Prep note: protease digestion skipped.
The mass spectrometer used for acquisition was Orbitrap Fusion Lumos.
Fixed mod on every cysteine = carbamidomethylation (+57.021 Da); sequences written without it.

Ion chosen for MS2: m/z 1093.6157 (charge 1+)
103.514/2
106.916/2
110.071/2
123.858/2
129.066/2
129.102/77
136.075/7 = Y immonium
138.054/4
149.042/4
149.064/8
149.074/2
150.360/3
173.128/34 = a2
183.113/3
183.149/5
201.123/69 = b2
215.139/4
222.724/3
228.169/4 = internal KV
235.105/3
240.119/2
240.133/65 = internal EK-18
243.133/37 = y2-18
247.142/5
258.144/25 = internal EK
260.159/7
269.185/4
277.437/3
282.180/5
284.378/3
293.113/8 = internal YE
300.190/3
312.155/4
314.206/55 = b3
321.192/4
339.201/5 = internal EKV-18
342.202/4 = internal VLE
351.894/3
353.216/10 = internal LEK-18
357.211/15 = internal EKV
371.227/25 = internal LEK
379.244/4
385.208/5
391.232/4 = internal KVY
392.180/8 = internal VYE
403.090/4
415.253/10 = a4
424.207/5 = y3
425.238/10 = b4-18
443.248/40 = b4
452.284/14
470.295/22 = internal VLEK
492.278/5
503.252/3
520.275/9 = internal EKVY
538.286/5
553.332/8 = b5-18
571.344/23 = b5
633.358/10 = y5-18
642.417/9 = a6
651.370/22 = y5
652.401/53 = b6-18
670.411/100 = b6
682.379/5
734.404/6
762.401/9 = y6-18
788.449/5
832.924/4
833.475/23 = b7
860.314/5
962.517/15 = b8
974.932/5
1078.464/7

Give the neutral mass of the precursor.
A neutral mass of 1092.608 Da follows from (m/z − 1.00728) × 1.

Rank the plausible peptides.
* TVLEKVYEL (0.99)

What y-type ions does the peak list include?
y3 and y5.

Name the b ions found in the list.
b2, b3, b4, b5, b6, b7 and b8.

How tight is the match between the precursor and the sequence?
Error in ppm: +1.6 (calculated m/z 1093.6140).

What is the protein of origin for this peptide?
DNA-dependent protein kinase catalytic subunit (PRKDC, P78527, Homo sapiens), residues 169 to 177.